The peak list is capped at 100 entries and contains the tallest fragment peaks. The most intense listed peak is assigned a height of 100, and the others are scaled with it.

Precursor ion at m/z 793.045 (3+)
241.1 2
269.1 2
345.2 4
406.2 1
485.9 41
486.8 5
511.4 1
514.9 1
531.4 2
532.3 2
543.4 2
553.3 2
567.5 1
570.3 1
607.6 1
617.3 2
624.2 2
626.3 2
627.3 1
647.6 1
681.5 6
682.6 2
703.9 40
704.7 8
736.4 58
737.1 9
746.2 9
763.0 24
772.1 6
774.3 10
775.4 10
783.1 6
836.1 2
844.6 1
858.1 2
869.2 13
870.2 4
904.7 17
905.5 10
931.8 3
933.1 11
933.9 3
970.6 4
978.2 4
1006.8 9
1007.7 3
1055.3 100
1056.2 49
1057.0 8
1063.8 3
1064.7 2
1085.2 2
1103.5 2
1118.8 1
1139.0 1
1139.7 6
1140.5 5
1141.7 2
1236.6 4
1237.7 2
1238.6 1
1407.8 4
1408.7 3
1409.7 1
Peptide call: no peptide assigned

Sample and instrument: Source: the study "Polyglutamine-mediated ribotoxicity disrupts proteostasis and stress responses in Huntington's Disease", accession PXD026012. Organisms in this study: Homo sapiens and Mus musculus. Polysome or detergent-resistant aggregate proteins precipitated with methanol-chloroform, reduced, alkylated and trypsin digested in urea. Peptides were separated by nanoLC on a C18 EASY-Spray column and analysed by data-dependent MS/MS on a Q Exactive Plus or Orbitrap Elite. Recorded for this sample: method: CID, ion trap MS/MS peak list (MaxQuant). Peptides were generated by digestion with trypsin. Fragment m/z values are accurate only to about 0.5.